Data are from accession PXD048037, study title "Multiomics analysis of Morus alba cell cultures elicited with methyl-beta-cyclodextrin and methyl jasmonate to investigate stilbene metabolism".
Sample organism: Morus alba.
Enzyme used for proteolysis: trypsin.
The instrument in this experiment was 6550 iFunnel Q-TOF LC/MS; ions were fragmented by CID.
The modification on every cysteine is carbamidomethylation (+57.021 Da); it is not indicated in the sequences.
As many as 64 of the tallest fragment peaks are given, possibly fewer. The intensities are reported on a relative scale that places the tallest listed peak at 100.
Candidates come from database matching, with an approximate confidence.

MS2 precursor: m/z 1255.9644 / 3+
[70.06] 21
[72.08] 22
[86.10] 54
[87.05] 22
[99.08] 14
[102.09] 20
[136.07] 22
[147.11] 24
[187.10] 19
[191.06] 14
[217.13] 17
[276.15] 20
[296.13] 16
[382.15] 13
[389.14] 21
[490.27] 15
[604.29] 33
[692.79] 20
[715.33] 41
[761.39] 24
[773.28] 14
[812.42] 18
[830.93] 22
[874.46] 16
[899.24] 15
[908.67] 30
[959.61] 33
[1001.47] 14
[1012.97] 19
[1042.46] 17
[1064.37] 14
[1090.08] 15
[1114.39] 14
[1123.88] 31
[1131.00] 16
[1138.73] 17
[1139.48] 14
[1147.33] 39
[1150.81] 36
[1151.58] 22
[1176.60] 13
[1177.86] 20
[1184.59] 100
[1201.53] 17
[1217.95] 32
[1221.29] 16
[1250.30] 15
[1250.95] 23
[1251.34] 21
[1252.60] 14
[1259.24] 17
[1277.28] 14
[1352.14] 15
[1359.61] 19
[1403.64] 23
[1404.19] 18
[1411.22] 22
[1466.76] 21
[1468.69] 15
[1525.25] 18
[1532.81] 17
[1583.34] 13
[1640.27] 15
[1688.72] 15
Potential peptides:
#1 DVPCETDQLSHVYTFILRPDATYTILIDNVEK | tentative
Neutral mass: 3764.871 Da
Marked peaks:
y1: 147.11
y5: 604.29
y15(2+): 874.46
y26(2+): 1532.81
y27(2+): 1583.34
y30(3+): 1184.59
b25(2+): 1468.69
b26(2+): 1525.25
y25-17(2+): 1466.76
b17-17(2+): 1001.47
b24-17(2+): 1403.64
p-17(3+): 1250.30
Imm-V: 72.08
Imm-L/I: 86.10